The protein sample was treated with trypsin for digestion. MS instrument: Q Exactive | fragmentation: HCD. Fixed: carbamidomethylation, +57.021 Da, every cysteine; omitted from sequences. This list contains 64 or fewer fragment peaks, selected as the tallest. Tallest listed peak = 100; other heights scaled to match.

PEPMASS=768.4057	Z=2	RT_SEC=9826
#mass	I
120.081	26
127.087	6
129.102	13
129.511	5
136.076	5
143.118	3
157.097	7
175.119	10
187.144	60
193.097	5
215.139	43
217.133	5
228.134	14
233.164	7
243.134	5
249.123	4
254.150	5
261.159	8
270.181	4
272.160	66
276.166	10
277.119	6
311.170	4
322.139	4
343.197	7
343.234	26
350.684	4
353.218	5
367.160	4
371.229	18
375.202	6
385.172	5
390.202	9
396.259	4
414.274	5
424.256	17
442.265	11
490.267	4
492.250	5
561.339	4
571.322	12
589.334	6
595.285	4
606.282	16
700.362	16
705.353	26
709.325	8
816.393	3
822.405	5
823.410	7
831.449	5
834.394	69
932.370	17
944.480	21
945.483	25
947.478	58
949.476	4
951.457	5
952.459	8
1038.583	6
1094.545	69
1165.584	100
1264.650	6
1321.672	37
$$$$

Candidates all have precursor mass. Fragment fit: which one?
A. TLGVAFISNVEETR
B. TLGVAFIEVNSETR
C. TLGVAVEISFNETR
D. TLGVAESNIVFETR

Candidate B.

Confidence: 99%
Labelled peaks:
m/z 120.081: imm. F
m/z 129.102: GV-CO internal
m/z 157.097: GV internal
m/z 175.119: y1
m/z 187.144: a2
m/z 215.139: b2
m/z 228.134: GVA internal
m/z 233.164: FI-CO internal
m/z 243.134: IE internal
m/z 254.150: b3-H2O
m/z 261.159: FI internal
m/z 270.181: LGV internal
m/z 272.160: b3
m/z 276.166: y2
m/z 343.234: a4
m/z 353.218: b4-H2O
m/z 371.229: b4
m/z 375.202: GVAF internal
m/z 390.202: FIE internal
m/z 424.256: b5-H2O
m/z 442.265: b5
m/z 561.339: a6
m/z 571.322: b6-H2O
m/z 589.334: b6
m/z 606.282: y5
m/z 705.353: y6
m/z 834.394: y7
m/z 947.478: y8
m/z 1094.545: y9
m/z 1165.584: y10
m/z 1264.650: y11
m/z 1321.672: y12